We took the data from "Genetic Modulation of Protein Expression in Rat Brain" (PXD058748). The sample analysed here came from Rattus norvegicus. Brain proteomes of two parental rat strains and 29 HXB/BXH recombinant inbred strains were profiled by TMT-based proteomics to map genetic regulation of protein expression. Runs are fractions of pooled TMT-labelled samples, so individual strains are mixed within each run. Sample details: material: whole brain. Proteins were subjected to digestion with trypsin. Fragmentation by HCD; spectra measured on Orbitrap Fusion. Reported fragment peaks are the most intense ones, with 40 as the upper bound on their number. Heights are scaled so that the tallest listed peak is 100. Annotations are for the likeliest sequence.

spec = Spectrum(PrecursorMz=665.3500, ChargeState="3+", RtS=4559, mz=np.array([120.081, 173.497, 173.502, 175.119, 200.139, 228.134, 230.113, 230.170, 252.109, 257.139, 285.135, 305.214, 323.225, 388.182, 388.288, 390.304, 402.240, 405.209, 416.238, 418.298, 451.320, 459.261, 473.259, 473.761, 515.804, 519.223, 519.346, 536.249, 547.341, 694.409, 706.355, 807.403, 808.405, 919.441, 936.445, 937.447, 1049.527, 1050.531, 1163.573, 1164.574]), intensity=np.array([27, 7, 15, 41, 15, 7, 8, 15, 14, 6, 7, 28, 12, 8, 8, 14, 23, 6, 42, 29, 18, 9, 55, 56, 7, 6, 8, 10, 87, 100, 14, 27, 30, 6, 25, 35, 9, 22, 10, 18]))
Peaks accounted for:
Imm-F: 120.081
y1: 175.119
internal NI-CO: 200.139
internal NI: 228.134
internal HN: 252.109
internal FH-CO: 257.139
internal FH: 285.135
intact tag: 305.214
y3-NH3: 388.182
a1: 390.304
y3: 405.209
b4²⁺: 416.238
b1: 418.298
b5²⁺: 473.259
b5²⁺+i: 473.761
y4-NH3: 519.223
a2: 519.346
y4: 536.249
b2: 547.341
b3: 694.409
y6: 706.355
y7: 807.403
y8: 936.445
y9: 1049.527
y10: 1163.573
Peptide: (tmtpro)-LEFHNIETGIMTER
Estimated probability: 0.99
Modified residues: a TMTpro tag on the N-terminus
Monoisotopic mass: 1993.0264 Da
Bond coverage: 11 of 13
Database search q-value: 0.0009
Precursor neutral mass: 1993.028 Da
Order not fixed by the main ion series: G9-I10, T12-E13